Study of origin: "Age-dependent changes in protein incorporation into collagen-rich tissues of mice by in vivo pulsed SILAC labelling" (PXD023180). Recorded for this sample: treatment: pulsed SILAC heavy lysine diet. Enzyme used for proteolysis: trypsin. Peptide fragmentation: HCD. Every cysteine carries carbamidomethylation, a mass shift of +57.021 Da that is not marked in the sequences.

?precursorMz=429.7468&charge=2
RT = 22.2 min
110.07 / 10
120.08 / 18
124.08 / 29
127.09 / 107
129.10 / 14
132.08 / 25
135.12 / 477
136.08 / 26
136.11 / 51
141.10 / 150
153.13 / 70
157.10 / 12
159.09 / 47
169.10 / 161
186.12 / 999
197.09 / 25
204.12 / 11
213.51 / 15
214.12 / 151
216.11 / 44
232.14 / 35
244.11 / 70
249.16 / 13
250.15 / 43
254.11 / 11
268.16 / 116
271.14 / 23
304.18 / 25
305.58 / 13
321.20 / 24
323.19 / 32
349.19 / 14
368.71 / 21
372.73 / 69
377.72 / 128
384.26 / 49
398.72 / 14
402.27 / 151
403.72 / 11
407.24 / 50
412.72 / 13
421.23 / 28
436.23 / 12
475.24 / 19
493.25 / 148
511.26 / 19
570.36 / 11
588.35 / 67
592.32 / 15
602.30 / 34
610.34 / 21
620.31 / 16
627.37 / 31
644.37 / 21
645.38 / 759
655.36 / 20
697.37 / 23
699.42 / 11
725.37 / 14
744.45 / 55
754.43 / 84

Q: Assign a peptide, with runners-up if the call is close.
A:
1. NVGWK(+6)DK(+6), secure

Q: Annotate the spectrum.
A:
m/z 129.10: internal-VG-CO
m/z 135.12: y(1)-H2O
m/z 136.11: y(1)-NH3
m/z 153.13: y(1)
m/z 157.10: internal-VG
m/z 159.09: immonium W
m/z 186.12: a(2)
m/z 197.09: b(2)-NH3
m/z 214.12: b(2)
m/z 216.11: internal-GW-CO
m/z 244.11: internal-GW
m/z 250.15: y(2)-H2O
m/z 254.11: b(3)-NH3
m/z 268.16: y(2)
m/z 271.14: b(3)
m/z 321.20: internal-WK(+6)
m/z 323.19: y(5) 2+
m/z 372.73: y(6) 2+
m/z 384.26: y(3)-H2O
m/z 402.27: y(3)
m/z 421.23: p-NH3 2+
m/z 436.23: internal-WK(+6)D
m/z 493.25: internal-GWK(+6)D
m/z 588.35: y(4)
m/z 627.37: y(5)-H2O
m/z 645.38: y(5)
m/z 744.45: y(6)

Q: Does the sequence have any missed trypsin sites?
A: Missed sites: 0.

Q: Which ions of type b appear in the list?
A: b2 and b3.